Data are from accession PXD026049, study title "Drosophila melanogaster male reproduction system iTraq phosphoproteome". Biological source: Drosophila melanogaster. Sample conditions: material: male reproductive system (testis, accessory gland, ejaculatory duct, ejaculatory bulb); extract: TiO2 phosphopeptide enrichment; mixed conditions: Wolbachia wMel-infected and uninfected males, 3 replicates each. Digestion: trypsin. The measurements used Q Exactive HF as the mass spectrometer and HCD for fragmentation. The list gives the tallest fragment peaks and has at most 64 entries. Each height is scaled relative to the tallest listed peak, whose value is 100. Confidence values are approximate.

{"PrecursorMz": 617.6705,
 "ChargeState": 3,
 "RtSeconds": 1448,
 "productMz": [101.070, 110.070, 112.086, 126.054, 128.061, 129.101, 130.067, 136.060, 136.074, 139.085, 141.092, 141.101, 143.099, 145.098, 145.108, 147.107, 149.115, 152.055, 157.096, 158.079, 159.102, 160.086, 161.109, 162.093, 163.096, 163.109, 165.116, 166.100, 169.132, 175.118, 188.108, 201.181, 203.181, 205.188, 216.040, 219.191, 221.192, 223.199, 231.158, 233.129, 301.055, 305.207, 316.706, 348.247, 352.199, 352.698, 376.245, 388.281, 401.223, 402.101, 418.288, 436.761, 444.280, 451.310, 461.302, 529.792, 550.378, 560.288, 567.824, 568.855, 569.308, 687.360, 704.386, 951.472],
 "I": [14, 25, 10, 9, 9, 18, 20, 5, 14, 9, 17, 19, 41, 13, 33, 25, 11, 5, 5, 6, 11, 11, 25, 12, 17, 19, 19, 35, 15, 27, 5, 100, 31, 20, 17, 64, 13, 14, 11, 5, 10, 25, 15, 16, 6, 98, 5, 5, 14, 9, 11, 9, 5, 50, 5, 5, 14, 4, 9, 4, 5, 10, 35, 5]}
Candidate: (+304.21)-RQDPVTGY(+79.97)VK(+304.21)
Conf.: 98%
Intensity explained: 29%
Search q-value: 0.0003
Protein: Isoform B of Signal transducer and transcription activator (Stat92E, Q24151-3)
Residues: 571-580
Stretches of unproven order: Q2-D3, T6-G7
Peaks accounted for: 451.310 is y1, 550.378 is y2, 951.472 is y5, 461.302 is b1, 231.158 is b1(2+), 704.386 is b3, 352.698 is b3(2+), 401.223 is b4(2+), 529.792 is b7(2+), 687.360 is b3-NH3, 402.101 is internal TGY(+79.97), 101.070 is imm. Q, 112.086 is imm. R-NH3, 136.074 is imm. Y, 216.040 is imm. Y(ph), 305.207 is whole tag